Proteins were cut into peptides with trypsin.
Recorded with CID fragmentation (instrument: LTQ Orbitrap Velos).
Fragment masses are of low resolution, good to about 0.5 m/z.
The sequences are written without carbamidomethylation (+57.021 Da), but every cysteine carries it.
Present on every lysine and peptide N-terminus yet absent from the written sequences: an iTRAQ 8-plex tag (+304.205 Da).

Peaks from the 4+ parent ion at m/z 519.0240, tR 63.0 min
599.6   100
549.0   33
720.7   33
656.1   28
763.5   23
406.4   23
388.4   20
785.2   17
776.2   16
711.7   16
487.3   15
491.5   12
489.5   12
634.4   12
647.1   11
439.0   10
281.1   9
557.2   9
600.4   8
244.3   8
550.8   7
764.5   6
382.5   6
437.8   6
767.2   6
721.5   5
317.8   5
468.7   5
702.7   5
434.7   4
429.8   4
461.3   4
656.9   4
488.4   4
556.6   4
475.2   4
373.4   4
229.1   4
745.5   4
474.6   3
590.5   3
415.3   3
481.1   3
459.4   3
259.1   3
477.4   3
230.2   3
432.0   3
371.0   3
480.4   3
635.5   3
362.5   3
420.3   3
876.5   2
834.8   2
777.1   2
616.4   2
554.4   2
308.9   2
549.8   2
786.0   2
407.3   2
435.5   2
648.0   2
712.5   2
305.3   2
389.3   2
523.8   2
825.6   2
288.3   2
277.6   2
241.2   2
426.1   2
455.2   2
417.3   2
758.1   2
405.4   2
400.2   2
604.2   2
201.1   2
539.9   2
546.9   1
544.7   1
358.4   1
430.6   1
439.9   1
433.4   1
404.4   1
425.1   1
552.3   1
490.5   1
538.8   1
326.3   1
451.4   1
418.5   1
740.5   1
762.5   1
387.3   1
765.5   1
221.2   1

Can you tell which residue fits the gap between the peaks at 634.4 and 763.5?
Taking the difference yields 129.1, in agreement with glutamate (E), residue mass 129.0.

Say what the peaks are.
554.4 = y4 | 491.5 = y8++ | 549.0 = y9++ | 599.6 = y10++ | 656.1 = y11++ | 720.7 = y12++ | 785.2 = y13++ | 406.4 = b1 | 634.4 = b3 | 763.5 = b4 | 876.5 = b5 | 439.0 = b5++ | 489.5 = b6++ | 647.1 = y11-H2O++ | 776.2 = y13-H2O++ | 487.3 = b2-H2O | 616.4 = b3-H2O | 745.5 = b4-H2O | 477.4 = a2 | 407.3 = b1 13C | 488.4 = b2-H2O 13C | 635.5 = b3 13C | 764.5 = b4 13C

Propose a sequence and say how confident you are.
TVEELTDLQADHELR
Assignment confidence: high, 99%